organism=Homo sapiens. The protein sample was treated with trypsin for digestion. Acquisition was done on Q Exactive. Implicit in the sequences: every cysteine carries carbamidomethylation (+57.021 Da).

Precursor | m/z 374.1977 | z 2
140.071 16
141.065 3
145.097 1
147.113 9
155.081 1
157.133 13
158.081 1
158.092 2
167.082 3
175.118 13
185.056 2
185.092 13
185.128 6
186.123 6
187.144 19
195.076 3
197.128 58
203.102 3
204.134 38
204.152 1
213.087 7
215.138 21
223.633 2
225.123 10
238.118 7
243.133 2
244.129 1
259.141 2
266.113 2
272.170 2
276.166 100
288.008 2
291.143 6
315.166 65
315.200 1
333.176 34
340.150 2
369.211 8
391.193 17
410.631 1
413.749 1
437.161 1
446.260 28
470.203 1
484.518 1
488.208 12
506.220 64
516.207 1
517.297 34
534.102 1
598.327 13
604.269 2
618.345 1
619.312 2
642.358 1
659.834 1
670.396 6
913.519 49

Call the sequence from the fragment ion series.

With a charge of 2+, the precursor at m/z 374.1977 amounts to 746.381 Da as a neutral molecule.

y series, read from the C-terminus, beginning at water plus a proton (19.018):
y1 147.113: +128.095 = K
y2 204.134: +57.021 = G
y3 333.176: +129.042 = E
y4 446.260: +113.084 = L/I
y5 517.297: +71.037 = A
y6 618.345: +101.048 = T
How far from the last y ion to MH+? 129.04 = E

The peptide ETAIEGK is the match, with a theoretical mass of 746.381 Da. The mass differences alone cannot distinguish L from I.

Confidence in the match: 99%
Explained peaks:
y1 147.113
y2-18 186.123
a2 203.102
y2 204.134
b2-18 213.087
y4^2 223.633
y3-18 315.166
y3 333.176
y4 446.260
y5 517.297
y6 618.345